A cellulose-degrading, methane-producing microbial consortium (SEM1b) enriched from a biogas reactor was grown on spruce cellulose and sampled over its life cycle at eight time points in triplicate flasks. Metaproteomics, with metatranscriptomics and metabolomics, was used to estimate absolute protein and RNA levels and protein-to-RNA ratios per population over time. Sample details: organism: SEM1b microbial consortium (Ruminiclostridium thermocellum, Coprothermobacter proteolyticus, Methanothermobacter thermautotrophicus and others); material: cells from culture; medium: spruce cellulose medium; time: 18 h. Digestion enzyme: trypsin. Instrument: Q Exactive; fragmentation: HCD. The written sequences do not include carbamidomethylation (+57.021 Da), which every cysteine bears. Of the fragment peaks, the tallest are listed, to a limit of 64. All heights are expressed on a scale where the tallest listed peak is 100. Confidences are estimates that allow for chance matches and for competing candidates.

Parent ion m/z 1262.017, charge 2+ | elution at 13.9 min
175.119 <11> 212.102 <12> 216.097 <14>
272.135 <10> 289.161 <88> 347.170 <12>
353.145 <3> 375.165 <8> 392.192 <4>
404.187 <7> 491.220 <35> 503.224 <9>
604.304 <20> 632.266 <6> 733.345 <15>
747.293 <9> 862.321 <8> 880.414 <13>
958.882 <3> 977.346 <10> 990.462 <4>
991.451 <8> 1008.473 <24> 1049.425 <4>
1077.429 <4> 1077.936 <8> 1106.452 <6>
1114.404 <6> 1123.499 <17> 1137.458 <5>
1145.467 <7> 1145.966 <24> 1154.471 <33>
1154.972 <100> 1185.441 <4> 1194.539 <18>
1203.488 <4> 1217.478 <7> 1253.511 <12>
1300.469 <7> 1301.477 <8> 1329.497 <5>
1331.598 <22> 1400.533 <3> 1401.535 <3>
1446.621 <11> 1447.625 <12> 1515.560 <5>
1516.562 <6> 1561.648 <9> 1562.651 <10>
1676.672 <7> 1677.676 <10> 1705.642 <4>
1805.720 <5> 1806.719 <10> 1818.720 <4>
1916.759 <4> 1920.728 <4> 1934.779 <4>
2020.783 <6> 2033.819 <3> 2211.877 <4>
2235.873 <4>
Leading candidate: TNPGGYQEDDDHADQFEISDNR (0.99)
Formula: C103H147N31O44; Calculated mass: 2522.0218 Da; Share of listed intensity explained: 68%; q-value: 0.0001; Protein: Biotin and thiamin synthesis associated (Cthe_0654, A3DD60); Measured neutral mass: 2522.019 Da
What each peak is: 175.119 (y1), 289.161 (y2), 404.187 (y3), 491.220 (y4), 604.304 (y5), 733.345 (y6), 880.414 (y7), 1008.473 (y8), 1123.499 (y9), 1194.539 (y10), 1331.598 (y11), 1446.621 (y12), 1561.648 (y13), 1676.672 (y14), 1805.720 (y15), 1154.471 (y20²⁺), 216.097 (b2), 1329.497 (b12), 1400.533 (b13), 1515.560 (b14), 272.135 (y2-NH3), 990.462 (y8-H2O), 991.451 (y8-NH3), 1916.759 (y16-NH3), 958.882 (y16-NH3²⁺), 1145.467 (y20-H2O²⁺), 1145.966 (y20-NH3²⁺), 353.145 (b4-NH3), 1253.511 (precursor-NH3²⁺), 212.102 (int(NP)), 375.165 (int(PGGY)), 503.224 (int(PGGYQ)), 632.266 (int(PGGYQE)), 1401.535 (b13 iso1), 1447.625 (y12 iso1), 1516.562 (b14 iso1), 1562.651 (y13 iso1), 1677.676 (y14 iso1), 1806.719 (y15 iso1)